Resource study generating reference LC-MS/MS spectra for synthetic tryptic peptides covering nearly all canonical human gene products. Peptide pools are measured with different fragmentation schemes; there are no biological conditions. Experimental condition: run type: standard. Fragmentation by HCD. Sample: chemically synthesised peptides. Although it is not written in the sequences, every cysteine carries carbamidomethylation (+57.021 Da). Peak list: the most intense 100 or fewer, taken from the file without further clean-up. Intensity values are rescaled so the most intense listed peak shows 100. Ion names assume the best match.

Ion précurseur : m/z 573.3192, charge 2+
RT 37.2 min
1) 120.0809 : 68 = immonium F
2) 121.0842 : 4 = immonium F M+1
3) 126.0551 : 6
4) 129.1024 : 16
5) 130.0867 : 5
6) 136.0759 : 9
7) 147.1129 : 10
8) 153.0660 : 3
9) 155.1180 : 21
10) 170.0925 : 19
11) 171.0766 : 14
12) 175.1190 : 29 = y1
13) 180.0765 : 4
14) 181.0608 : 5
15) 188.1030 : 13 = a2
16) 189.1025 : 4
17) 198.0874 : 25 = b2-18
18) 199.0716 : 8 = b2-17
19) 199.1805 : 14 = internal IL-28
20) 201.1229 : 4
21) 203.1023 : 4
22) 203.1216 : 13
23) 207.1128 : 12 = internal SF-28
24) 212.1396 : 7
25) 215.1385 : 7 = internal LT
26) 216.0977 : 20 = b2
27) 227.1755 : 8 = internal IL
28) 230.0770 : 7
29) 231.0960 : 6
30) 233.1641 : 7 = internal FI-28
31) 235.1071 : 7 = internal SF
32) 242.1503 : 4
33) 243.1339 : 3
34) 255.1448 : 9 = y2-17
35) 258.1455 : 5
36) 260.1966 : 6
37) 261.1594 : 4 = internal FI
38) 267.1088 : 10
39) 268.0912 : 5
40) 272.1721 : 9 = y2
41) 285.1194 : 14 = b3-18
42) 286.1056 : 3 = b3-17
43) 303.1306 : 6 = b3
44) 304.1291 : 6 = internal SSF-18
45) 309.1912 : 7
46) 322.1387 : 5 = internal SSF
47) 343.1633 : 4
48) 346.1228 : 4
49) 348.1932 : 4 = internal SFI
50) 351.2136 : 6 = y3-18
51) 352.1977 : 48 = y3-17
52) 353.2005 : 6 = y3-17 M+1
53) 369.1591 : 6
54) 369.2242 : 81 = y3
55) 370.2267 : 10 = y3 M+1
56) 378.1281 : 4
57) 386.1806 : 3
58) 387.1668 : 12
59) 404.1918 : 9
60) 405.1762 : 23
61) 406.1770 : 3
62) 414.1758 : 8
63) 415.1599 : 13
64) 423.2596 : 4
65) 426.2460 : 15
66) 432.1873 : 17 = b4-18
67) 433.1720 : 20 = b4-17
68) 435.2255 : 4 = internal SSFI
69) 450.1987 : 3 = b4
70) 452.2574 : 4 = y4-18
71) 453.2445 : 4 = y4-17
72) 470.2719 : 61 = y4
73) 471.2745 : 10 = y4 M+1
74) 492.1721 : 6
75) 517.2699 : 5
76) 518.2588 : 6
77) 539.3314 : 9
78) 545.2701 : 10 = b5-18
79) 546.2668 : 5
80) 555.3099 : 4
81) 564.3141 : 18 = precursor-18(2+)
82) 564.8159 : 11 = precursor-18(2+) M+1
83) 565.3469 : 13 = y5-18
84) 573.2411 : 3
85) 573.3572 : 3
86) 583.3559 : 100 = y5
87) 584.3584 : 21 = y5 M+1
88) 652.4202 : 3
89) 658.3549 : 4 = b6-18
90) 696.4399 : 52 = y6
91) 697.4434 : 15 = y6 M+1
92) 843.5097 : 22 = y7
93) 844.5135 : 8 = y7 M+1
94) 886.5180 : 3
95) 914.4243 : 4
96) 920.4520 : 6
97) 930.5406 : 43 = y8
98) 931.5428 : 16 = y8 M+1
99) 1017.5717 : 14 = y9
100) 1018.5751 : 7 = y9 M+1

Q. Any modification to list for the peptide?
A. No, there is none to report.

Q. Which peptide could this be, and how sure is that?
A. QSSFILTPPR (99%)